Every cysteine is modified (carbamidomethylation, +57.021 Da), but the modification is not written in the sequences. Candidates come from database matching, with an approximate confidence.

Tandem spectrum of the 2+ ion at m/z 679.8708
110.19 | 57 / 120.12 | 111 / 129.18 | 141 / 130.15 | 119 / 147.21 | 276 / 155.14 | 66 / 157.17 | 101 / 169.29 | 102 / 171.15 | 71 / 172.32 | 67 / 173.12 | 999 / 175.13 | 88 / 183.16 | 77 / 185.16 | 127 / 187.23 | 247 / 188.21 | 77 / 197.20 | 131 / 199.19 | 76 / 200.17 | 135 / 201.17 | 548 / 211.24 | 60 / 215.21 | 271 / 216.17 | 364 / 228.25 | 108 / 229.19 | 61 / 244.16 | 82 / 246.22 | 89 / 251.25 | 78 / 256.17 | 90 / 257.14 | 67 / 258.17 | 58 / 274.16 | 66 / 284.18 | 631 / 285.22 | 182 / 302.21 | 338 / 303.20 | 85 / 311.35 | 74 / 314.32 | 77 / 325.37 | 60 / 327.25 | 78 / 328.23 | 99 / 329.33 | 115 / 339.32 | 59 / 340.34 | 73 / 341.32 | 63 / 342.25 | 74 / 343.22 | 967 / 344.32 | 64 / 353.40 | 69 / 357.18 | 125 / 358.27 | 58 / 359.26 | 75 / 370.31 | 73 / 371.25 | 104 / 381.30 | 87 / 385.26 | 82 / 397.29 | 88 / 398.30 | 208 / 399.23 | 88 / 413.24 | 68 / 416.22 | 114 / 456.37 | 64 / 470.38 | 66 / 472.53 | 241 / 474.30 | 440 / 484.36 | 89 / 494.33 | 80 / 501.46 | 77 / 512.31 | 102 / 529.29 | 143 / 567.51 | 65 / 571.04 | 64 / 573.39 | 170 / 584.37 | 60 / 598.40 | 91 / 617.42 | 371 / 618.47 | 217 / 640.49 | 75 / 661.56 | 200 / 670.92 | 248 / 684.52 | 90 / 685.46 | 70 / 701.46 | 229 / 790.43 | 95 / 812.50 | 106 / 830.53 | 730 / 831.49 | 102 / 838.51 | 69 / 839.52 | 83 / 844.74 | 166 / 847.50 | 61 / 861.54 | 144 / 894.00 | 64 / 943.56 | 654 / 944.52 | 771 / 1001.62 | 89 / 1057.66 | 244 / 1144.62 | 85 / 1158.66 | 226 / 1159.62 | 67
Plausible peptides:
- SLTNIEQVMPVK | confident, 99%
Monoisotopic mass: 1357.7275 Da
Precursor mass error: -0.4 ppm
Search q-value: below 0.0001
Measured neutral mass: 1357.727 Da
Ions assigned:
y1 147.21
y2 246.22
y3 343.22
y4 474.30
y5 573.39
y6 701.46
y7 830.53
y8 943.56
y8^2+ 472.53
y9 1057.66
y10 1158.66
b2 201.17
b3 302.21
b4 416.22
b5 529.29
y1-H2O 129.18
y2-H2O 228.25
y4-H2O 456.37
y7-H2O 812.50
b2-H2O 183.16
b3-H2O 284.18
b4-H2O 398.30
b5-NH3 512.31
b6-H2O 640.49
a2 173.12
a3 274.16
a5 501.46
precursor-H2O^2+ 670.92
y7 M+1 831.49
y10 M+1 1159.62

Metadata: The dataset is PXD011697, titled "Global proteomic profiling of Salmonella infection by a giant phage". Sample conditions: organism: Salmonella enterica serovar Typhimurium; material: cells; medium: M9CA medium with glucose. Enzyme: trypsin. Mass spectrometer used: Orbitrap Fusion Lumos. The fragment scans are low resolution (about ±0.5 m/z).